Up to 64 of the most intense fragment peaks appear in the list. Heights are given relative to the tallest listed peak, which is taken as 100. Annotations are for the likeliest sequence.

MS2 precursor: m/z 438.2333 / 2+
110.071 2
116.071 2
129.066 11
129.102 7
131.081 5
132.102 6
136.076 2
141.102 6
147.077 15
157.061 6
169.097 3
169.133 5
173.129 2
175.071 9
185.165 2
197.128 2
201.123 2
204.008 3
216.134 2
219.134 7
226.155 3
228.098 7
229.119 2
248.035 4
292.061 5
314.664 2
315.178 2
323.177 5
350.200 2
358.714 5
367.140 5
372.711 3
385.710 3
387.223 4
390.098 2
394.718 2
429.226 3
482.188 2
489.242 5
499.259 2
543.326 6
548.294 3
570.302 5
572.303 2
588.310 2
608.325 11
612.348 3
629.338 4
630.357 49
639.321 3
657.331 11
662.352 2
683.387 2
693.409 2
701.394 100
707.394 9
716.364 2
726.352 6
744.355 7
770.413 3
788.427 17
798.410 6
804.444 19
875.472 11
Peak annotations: 701.39 is y7; 630.36 is y6; 788.43 is y8; 147.08 is a2; 657.33 is b7; 175.07 is b2; 219.13 is y2; 228.10 is b3-H2O; 543.33 is y5; 141.10 is int. PA-CO; 132.10 is y1; 726.35 is b8-H2O; 157.06 is b2-H2O; 489.24 is b5; 387.22 is y4; 629.34 is a7; 169.10 is int. PA; 429.23 is precursor-H2O(2+); 612.35 is y6-H2O; 639.32 is b7-H2O; 770.41 is y8-H2O; 385.71 is y8-H2O(2+); 683.39 is y7-H2O; 315.18 is int. ASR; 394.72 is y8(2+); 201.12 is y2-H2O
Likeliest peptide: SSASRPASL - 0.99
Precursor error: +1.4 ppm; Bonds covered: 7 of 8; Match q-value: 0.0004; Protein match: Cytospin-A (SPECC1L, Q69YQ0); Residues: 921-929; Protein's organism: Homo sapiens; Observed mass: 874.452 Da; Residues whose order the peaks leave open: P6-A7

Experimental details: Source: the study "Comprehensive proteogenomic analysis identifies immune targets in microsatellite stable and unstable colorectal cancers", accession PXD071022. organism=Homo sapiens. Sample details: material: primary tumor tissue (colon); clinical group: colorectal adenocarcinoma; extract: HLA class I peptides (W6/32 immunoprecipitation). No protease was used to prepare these peptides. MS instrument: Orbitrap Ascend.